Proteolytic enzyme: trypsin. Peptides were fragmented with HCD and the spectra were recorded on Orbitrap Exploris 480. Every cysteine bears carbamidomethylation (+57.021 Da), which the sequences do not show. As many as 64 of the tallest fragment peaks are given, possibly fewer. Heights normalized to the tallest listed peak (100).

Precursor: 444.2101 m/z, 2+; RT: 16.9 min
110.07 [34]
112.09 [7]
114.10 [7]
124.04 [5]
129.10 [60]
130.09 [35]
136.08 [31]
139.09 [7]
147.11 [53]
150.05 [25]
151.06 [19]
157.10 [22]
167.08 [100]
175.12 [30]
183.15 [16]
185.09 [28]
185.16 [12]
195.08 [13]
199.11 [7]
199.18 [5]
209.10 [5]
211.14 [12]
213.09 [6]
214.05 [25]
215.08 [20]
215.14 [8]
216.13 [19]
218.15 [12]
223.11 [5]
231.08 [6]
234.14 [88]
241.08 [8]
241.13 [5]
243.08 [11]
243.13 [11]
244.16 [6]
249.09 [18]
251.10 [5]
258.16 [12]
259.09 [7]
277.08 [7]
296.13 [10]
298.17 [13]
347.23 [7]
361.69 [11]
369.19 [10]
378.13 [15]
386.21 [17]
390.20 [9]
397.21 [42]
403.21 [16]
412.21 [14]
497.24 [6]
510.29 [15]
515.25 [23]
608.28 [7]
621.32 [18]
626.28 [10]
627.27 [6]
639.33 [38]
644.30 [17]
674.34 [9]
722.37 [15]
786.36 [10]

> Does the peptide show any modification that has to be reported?
Reportable modification: yes; oxidation on M2.

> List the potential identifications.
TM[Oxidation]EIYSK
Match probability: 99%

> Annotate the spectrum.
129.10 → y1-H2O
130.09 → y1-NH3
136.08 → Imm-Y
147.11 → y1
185.09 → b2-CH4SO
216.13 → y2-H2O
231.08 → b2-H2O
234.14 → y2
249.09 → b2
378.13 → b3
397.21 → y3
412.21 → precursor-CH4SO++
510.29 → y4
621.32 → y5-H2O
639.33 → y5
722.37 → y6-CH4SO
786.36 → y6